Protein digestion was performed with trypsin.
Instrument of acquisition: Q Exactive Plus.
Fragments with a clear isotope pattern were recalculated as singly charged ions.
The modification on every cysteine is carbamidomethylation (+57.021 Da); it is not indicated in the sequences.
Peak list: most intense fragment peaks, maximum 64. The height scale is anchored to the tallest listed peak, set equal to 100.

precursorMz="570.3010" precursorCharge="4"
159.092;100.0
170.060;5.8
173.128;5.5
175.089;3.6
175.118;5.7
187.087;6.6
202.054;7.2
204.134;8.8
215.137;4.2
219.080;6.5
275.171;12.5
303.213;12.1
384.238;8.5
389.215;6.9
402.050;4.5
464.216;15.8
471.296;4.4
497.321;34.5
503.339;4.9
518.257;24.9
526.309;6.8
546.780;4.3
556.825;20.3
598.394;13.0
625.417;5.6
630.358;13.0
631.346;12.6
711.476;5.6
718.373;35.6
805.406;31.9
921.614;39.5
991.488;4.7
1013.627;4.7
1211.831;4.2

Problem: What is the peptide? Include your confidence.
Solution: RNILKETDGIFWSSIENAGK, very strong

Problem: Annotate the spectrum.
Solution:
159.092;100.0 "imm. W"
170.060;5.8 "unknown"
173.128;5.5 "unknown"
175.089;3.6 "unknown"
175.118;5.7 "unknown"
187.087;6.6 "unknown"
202.054;7.2 "unknown"
204.134;8.8 "y2"
215.137;4.2 "unknown"
219.080;6.5 "unknown"
275.171;12.5 "y3"
303.213;12.1 "unknown"
384.238;8.5 "b3"
389.215;6.9 "y4"
402.050;4.5 "unknown"
464.216;15.8 "unknown"
471.296;4.4 "unknown"
497.321;34.5 "b4"
503.339;4.9 "unknown"
518.257;24.9 "y5"
526.309;6.8 "unknown"
546.780;4.3 "unknown"
556.825;20.3 "unknown"
598.394;13.0 "unknown"
625.417;5.6 "b5"
630.358;13.0 "unknown"
631.346;12.6 "y6"
711.476;5.6 "unknown"
718.373;35.6 "y7"
805.406;31.9 "y8"
921.614;39.5 "unknown"
991.488;4.7 "y9"
1013.627;4.7 "unknown"
1211.831;4.2 "unknown"

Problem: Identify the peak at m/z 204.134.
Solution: m/z 204.134 is due to y2, that is, the last 2 residues (GK), charge 1+.

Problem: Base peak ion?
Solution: Assignment for m/z 159.092: imm. W, i.e. the immonium ion of tryptophan.